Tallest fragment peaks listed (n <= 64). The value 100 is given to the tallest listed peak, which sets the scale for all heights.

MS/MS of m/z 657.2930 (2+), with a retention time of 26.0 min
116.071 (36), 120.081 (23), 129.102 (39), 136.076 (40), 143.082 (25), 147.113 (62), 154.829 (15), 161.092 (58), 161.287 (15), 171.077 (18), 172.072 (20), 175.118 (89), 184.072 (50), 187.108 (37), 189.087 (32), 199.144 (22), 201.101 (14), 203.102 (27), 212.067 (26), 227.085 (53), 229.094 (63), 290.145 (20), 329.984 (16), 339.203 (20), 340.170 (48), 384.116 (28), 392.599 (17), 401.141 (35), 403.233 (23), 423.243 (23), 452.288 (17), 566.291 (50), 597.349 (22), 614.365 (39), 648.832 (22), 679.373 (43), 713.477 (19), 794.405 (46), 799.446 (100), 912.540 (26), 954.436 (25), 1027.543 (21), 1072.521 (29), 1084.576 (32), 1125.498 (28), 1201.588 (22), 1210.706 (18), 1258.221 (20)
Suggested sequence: STGNC(cam)DIYLDR
ID confidence: 99%
PTMs: carbamidomethylation on C5
Molecular formula: C53H84N16O21S
Calculated monoisotopic mass: 1312.5718 Da
Order not fixed by the main ion series: S1-T2, G3-N4
Fragment annotation:
mz,ion
175.118,y1+
290.145,y2+
403.233,y3+
566.291,y4+
679.373,y5+
794.405,y6+
954.436,y7+
1125.498,y9+
189.087,b2+
171.077,b2-H2O+
161.092,a2+
136.076,Imm-Y

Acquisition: The digestion used trypsin. MS/MS on Q Exactive HF, fragmentation by HCD.